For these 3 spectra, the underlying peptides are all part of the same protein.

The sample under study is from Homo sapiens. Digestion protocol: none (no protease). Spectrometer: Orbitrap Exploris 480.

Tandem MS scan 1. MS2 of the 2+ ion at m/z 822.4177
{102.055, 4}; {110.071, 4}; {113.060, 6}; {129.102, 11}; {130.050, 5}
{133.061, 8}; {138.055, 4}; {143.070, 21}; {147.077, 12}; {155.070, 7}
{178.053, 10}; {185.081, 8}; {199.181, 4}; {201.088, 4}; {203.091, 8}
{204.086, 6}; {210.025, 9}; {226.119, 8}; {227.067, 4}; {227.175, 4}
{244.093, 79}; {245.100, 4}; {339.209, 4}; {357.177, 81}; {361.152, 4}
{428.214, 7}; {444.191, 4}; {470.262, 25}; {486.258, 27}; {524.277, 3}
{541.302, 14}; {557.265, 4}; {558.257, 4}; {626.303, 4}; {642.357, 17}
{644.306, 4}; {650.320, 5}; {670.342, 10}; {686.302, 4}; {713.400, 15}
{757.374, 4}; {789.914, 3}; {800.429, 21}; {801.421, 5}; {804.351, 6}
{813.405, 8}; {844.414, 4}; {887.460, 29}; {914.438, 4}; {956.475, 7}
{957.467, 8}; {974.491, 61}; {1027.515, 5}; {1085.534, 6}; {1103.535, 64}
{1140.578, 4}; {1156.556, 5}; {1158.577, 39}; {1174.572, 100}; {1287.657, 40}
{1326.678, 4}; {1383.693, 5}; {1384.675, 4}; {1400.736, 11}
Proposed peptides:
1. DQLLAESSSARPQLE (confident)
Assignments: 102.06 -> imm E, 130.05 -> y1-H2O, 199.18 -> LL-CO internal, 201.09 -> AE internal, 226.12 -> PQ internal, 227.07 -> b2-NH3, 227.18 -> LL internal, 244.09 -> b2, 357.18 -> b3, 470.26 -> b4, 486.26 -> y4, 524.28 -> b5-NH3, 541.30 -> b5, 642.36 -> y5, 670.34 -> b6, 713.40 -> y6, 757.37 -> b7, 800.43 -> y7, 813.41 -> precursor-H2O^2, 844.41 -> b8, 887.46 -> y8, 956.48 -> y9-H2O, 957.47 -> y9-NH3, 974.49 -> y9, 1085.53 -> y10-H2O, 1103.54 -> y10, 1156.56 -> y11-H2O, 1158.58 -> b11, 1174.57 -> y11, 1287.66 -> y12, 1383.69 -> b13, 1400.74 -> y13

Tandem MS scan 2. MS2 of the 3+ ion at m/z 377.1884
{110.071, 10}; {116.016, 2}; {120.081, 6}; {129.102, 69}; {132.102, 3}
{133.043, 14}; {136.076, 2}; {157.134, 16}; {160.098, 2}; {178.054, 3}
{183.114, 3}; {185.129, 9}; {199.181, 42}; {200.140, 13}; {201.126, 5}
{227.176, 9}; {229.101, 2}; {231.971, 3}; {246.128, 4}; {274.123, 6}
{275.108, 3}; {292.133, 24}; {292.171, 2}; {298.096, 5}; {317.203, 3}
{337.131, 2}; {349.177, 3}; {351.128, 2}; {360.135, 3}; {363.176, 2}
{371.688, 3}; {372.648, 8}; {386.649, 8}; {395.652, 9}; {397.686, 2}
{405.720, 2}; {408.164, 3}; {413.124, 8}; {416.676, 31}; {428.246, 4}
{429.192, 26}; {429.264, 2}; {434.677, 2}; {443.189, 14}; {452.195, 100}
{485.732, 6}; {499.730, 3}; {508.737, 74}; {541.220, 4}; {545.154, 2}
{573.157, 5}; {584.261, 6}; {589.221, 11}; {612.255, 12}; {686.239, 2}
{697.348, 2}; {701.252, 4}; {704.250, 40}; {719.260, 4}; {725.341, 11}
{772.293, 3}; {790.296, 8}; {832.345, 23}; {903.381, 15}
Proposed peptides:
1. LLAKDC(cam)HC(cam)I (confident)
Assignments: 110.07 -> imm H, 132.10 -> y1, 133.04 -> imm C(cam), 157.13 -> LA-CO internal, 185.13 -> LA internal, 199.18 -> a2, 200.14 -> AK internal, 227.18 -> b2, 274.12 -> y2-H2O, 292.13 -> y2, 298.10 -> C(cam)H internal, 408.16 -> y6-NH3^2, 413.12 -> DC(cam)H internal, 416.68 -> y6^2, 429.19 -> y3, 443.19 -> y7-H2O^2, 452.20 -> y7^2, 499.73 -> b8^2, 508.74 -> y8^2, 541.22 -> KDC(cam)H internal, 573.16 -> DC(cam)HC(cam) internal, 589.22 -> y4, 686.24 -> y5-H2O, 704.25 -> y5, 832.35 -> y6, 903.38 -> y7

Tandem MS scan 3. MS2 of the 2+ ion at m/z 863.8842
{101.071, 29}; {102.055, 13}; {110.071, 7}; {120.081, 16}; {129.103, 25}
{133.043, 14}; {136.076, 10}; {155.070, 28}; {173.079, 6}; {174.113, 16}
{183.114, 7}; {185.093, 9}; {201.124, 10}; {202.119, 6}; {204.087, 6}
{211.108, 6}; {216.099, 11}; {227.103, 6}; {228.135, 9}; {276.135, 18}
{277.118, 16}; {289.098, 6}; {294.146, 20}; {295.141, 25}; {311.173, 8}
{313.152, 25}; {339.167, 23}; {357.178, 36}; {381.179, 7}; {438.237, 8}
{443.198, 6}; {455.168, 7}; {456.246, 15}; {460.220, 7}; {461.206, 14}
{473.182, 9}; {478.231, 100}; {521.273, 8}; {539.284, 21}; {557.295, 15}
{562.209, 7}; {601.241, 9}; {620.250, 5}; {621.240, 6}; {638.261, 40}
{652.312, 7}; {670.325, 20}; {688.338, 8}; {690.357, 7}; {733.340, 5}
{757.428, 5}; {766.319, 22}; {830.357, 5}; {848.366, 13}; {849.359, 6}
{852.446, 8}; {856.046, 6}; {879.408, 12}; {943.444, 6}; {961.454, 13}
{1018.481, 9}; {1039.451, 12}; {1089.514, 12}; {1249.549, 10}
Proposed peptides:
1. EVQVTMC(cam)IGAC(cam)PSQF (confident)
Assignments: 101.07 -> imm Q, 102.06 -> a1, 120.08 -> imm F, 133.04 -> imm C(cam), 185.09 -> PS internal, 201.12 -> a2, 211.11 -> b2-H2O, 216.10 -> SQ internal, 228.14 -> VQ internal, 276.14 -> y2-H2O, 277.12 -> y2-NH3, 289.10 -> GAC(cam) internal, 294.15 -> y2, 295.14 -> PSQ-H2O internal, 313.15 -> PSQ internal, 339.17 -> b3-H2O, 357.18 -> b3, 381.18 -> y3, 438.24 -> b4-H2O, 456.25 -> b4, 460.22 -> y4-H2O, 461.21 -> y4-NH3, 473.18 -> C(cam)PSQ internal, 478.23 -> y4, 539.28 -> b5-H2O, 557.30 -> b5, 620.25 -> y5-H2O, 621.24 -> y5-NH3, 638.26 -> y5, 670.33 -> b6-H2O, 688.34 -> b6, 766.32 -> y7, 830.36 -> b7-H2O, 848.37 -> b7, 879.41 -> y8, 943.44 -> b8-H2O, 961.45 -> b8, 1018.48 -> b9, 1039.45 -> y9, 1089.51 -> b10, 1249.55 -> b11

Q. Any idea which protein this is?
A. Growth/differentiation factor 15 (GDF15, Q99988).

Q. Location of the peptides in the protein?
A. DQLLAESSSARPQLE (167-181), EVQVTMCIGACPSQF (234-248), LLAKDCHCI (300-308).

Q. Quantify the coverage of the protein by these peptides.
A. 39 of 308 residues; coverage 13%.